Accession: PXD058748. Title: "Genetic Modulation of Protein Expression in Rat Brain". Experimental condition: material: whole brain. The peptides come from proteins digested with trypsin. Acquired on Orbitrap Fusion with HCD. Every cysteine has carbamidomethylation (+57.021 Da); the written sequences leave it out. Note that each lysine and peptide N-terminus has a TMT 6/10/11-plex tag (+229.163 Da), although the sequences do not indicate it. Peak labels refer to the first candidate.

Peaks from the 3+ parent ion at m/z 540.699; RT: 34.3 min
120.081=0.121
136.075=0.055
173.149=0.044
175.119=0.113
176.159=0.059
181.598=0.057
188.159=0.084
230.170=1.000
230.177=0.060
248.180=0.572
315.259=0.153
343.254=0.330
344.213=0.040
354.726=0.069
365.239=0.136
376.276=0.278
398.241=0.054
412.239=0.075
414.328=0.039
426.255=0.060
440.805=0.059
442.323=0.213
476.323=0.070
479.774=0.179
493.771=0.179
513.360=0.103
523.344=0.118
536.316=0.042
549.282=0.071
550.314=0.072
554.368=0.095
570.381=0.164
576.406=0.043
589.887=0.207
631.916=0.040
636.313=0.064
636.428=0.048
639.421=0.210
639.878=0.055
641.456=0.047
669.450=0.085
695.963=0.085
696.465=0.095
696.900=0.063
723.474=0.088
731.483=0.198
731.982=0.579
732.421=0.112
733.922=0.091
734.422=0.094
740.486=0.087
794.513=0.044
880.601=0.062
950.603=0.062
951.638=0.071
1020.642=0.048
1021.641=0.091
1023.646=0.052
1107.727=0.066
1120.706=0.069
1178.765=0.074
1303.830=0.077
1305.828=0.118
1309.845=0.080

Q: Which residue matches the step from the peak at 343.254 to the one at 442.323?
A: A difference of 99.069 is observed; it matches valine (V), residue mass 99.068.

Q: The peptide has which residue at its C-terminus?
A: K, lysine.

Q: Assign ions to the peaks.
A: 120.081 -> imm(F), 230.170 -> whole tag, 315.259 -> a1+, 343.254 -> b1+, 376.276 -> y1+, 414.328 -> a2+, 440.805 -> y3++, 442.323 -> b2+, 476.323 -> y4++, 513.360 -> b3+, 554.368 -> y6++, 570.381 -> b4+, 589.887 -> y7++, 639.421 -> y8++, 641.456 -> a5+, 669.450 -> b5+, 740.486 -> b6+, 880.601 -> y3+, 951.638 -> y4+, 1107.727 -> y6+, 1178.765 -> y7+

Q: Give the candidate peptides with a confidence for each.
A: LVAGVAFKK (99%)

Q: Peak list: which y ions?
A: y1, y3, y4, y6, y7 and y8.

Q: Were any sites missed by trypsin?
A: n = 1; after K8.